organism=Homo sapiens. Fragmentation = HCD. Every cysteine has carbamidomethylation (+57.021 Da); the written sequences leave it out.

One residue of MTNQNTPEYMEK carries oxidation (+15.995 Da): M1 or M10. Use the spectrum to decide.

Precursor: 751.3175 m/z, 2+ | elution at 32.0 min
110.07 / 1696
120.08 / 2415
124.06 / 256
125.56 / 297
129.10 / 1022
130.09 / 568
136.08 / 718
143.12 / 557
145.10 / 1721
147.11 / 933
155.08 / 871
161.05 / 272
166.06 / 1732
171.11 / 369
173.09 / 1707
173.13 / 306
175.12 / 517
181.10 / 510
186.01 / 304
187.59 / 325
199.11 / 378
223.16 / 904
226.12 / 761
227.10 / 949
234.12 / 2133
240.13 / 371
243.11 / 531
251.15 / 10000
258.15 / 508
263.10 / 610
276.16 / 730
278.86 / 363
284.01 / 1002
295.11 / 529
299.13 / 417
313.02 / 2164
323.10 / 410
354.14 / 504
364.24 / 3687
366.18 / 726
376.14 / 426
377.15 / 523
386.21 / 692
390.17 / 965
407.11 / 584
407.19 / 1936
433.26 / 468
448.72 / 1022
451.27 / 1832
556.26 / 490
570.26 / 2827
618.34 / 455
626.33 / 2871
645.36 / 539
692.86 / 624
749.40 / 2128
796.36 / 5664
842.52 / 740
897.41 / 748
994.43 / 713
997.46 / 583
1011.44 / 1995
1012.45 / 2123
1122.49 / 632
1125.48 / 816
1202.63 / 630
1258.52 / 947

Evidence: y_4 at 570.26, y_6 at 796.36 and y_8 at 1011.44. Fits M1. Does not fit M10. The residue carrying it is M1: M[+15.9949]TNQNTPEYMEK.

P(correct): 90%
What each peak is: 129.10: y_1-H2O, 130.09: y_1-NH3, 136.08: Imm-Y, 147.11: y_1, 258.15: y_2-H2O, 276.16: y_2, 299.13: b_3-CH4SO, 390.17: y_3-NH3, 407.19: y_3, 570.26: y_4, 796.36: y_6, 897.41: y_7, 994.43: y_8-NH3, 1011.44: y_8, 1012.45: y_8 iso1, 1122.49: y_9-NH3